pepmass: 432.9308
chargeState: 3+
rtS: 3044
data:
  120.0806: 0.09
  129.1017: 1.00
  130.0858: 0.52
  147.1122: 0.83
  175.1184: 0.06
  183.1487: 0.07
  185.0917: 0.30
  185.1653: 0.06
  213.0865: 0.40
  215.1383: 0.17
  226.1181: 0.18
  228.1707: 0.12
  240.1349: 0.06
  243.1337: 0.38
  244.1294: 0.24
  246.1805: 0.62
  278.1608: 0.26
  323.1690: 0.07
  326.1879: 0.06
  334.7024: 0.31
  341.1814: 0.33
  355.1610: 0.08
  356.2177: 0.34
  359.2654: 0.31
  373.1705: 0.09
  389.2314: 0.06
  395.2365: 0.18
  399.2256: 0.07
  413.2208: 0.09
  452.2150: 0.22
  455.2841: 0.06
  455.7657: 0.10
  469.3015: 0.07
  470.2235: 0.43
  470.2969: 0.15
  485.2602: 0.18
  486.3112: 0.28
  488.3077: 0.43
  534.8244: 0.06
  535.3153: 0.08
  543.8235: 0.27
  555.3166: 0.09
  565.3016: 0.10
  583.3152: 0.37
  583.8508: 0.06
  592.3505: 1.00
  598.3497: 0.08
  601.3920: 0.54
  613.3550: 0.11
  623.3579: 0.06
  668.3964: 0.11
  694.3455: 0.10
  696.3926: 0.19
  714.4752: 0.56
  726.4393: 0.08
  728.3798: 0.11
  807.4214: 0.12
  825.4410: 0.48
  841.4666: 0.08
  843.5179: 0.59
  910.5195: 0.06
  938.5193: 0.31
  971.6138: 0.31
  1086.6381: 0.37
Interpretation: IPDKEILEIVK
Chance of being right: 0.99
Other possibilities: none found
Modifications: none | Elemental formula: C60H105N13O18 | Precursor error: +0.4 ppm | Intensity explained: 77% | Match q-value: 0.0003 | Taxon: Arabidopsis thaliana | Precursor neutral mass: 1295.771 Da
Interpreted peaks: 592.35 [y10^2] | 129.10 [y1-H2O] | 147.11 [y1] | 246.18 [y2] | 843.52 [y7] | 714.48 [y6] | 601.39 [y5] | 130.09 [y1-NH3] | 470.22 [internal PDKE] | 488.31 [y4] | 213.09 [internal PD] | 243.13 [internal EI] | 1086.64 [y9] | 356.22 [internal EIL] | 341.18 [internal PDK] | 938.52 [b8] | 971.61 [y8] | 359.27 [y3] | 185.09 [internal PD-CO] | 486.31 [y8^2] | 543.82 [y9^2] | 244.13 [internal DK] | 696.39 [b6] | 395.24 [y10^3] | 485.26 [internal EILE] | 215.14 [internal EI-CO] | 470.30 [y4-H2O] | 228.17 [y2-H2O] | 668.40 [a6] | 565.30 [b5-H2O] | 373.17 [internal DKE] | 355.16 [internal DKE-H2O] | 535.32 [y9-NH3^2] | 183.15 [a2] | 469.30 [internal ILEI] | 910.52 [a8] | 455.28 [internal LEIV]

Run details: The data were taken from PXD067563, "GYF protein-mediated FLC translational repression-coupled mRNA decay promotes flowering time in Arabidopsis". Derived from Arabidopsis thaliana. Sample conditions: material: seedlings; time: 1 week old; genotype: gyf-1 complemented with pGYF1-GYF1-GFP; treatment: GFP-Trap pull-down; extract: GFP-Trap immunoprecipitate, on-bead digest. Digestion protease: trypsin. MS/MS on Orbitrap Eclipse, fragmentation by HCD.